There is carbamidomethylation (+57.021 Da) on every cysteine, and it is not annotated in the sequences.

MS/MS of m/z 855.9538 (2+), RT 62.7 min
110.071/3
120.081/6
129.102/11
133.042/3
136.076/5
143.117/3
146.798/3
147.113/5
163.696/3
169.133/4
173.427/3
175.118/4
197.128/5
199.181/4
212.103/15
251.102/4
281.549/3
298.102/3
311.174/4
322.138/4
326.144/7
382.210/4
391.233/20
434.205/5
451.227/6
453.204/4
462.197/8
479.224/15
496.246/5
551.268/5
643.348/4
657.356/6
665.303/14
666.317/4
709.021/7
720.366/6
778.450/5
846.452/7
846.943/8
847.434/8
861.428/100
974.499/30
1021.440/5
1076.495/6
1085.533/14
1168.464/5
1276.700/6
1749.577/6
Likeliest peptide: LGPNNLQLPVNCPFK 99%
Modified residues: only the fixed ones; Molecular formula: C77H123N21O21S; Intensity explained: 69%; Cleavages seen: 8 of 14; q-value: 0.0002; Source protein: Catalase (Cat, A0A7M7L745); Residues: 449-463; Organism: Apis mellifera; Order taken from the database: L1-N4, L6-Q7, P9-V10, P13-F14
Labelled peaks:
- y1+, 147.113
- y3+, 391.233
- y4+, 551.268
- y5+, 665.303
- y7+, 861.428
- y8+, 974.499
- b4+, 382.210
- b5+, 496.246
- y1-H2O+, 129.102
- y9-NH3+, 1085.533
- b5-NH3+, 479.224
- b7-NH3+, 720.366
- a2+, 143.117
- precursor-H2O++, 846.943
- precursor-NH3++, 847.434
- internal PV-CO, 169.133
- internal PV, 197.128
- internal PN, 212.103
- internal PNN, 326.144
- imm F, 120.081
- imm C(cam), 133.042

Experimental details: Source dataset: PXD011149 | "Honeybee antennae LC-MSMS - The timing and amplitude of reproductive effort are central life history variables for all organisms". The sample material stems from Apis mellifera. enzyme=trypsin. Instrument = Q Exactive.